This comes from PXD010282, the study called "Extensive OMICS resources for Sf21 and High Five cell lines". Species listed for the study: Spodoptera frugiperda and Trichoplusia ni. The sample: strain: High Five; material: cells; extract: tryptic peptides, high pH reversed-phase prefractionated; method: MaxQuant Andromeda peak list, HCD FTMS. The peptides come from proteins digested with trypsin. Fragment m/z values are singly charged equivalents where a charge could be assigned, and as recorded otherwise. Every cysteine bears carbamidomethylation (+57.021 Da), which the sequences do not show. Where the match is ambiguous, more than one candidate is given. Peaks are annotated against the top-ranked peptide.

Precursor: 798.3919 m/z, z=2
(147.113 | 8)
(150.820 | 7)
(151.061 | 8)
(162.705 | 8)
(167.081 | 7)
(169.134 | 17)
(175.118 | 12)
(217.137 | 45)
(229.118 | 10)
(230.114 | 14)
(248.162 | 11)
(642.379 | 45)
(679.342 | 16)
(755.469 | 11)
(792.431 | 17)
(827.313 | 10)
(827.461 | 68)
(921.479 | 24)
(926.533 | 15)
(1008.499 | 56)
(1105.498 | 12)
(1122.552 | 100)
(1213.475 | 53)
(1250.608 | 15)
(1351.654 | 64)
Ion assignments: 175.118 [y1] | 679.342 [y5] | 792.431 [y6] | 921.479 [y7] | 1008.499 [y8] | 1122.552 [y9] | 1250.608 [y10] | 1351.654 [y11] | 1105.498 [y9-NH3] | 217.137 [a2] | 229.118 [EV internal] | 230.114 [TQ internal]
Top candidate: LMTQNSELEEVFR
Chance of being right: 99%
Runners-up: none
Formula: C68H110N18O24S
Precursor error: +2.0 ppm
Share of listed intensity explained: 59%
Bonds covered: 8 of 12
Protein match: Protein Daple (LOC113506328, A0A7E5WWU6)
Residues the ladder does not order: L1-M2, E9-F12